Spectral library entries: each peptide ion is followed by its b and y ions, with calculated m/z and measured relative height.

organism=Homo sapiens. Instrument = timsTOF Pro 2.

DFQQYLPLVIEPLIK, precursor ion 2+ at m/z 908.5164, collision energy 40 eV
391.16 85 b3
470.33 97 y4
519.22 71 b4
599.38 68 y5
682.28 100 b5
712.46 21 y6
795.37 33 b6
811.53 22 y7
1021.67 51 y9
1104.57 20 b9
1134.75 85 y10
1297.81 38 y11
1425.87 44 y12

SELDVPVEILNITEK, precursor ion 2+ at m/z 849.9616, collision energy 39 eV
445.19 100 b4
544.26 79 b5
604.33 46 y5
717.41 24 y6
1155.66 67 y10
1369.76 46 y12

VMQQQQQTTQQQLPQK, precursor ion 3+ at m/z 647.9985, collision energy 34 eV
359.17 49 b3
372.22 100 y3
485.31 28 y4
487.23 53 b4
613.37 10 y5
615.29 39 b5
741.43 27 y6
869.48 29 y7
871.41 19 b7
970.53 21 y8
1071.58 12 y9
1073.50 14 b9
1199.64 31 y10

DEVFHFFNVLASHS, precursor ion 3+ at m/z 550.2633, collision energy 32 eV
243.11 100 y2
245.08 62 b2
330.14 59 y3
401.18 67 y4
491.21 52 b4
514.26 28 y5
579.79 44 y10++
628.27 41 b5
660.32 41 b11++
727.37 25 y7
775.34 36 b6
874.44 19 y8
922.41 7 b7
1021.51 21 y9
1135.52 67 b9
1158.57 7 y10